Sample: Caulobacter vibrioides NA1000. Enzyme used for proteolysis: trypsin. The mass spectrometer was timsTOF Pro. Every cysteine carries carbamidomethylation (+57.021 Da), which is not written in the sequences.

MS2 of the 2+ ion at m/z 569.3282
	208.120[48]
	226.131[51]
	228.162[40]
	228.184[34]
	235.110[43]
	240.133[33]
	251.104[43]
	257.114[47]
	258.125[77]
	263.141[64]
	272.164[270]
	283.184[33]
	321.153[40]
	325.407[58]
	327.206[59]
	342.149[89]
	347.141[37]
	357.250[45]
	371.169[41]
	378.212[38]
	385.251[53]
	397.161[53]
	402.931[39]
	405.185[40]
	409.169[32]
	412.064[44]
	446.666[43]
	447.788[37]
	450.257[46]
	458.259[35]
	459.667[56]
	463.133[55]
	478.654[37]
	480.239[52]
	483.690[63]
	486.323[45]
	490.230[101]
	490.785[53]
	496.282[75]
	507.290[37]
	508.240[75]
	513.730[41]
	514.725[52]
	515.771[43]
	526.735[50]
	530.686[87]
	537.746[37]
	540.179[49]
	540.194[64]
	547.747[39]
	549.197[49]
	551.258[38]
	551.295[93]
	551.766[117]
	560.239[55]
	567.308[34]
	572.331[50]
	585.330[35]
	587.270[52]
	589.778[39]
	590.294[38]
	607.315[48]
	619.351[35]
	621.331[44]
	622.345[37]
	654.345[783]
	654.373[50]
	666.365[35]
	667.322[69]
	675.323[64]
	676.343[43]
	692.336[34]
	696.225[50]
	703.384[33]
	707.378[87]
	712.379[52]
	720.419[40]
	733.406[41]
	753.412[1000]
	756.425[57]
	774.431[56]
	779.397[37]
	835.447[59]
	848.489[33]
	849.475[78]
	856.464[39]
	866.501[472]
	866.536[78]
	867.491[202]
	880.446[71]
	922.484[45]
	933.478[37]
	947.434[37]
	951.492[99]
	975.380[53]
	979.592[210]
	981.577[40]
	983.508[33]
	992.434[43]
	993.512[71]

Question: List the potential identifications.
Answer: SAILVSASYVK
ID confidence: 0.99

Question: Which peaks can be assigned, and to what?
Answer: 496.282 [y4] | 567.308 [y5] | 654.345 [y6] | 753.412 [y7] | 866.501 [y8] | 979.592 [y9] | 272.164 [b3] | 385.251 [b4] | 848.489 [y8-H2O] | 849.475 [y8-NH3] | 357.250 [a4]

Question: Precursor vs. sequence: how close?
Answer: -2.0 ppm, based on a calculated m/z of 569.3293.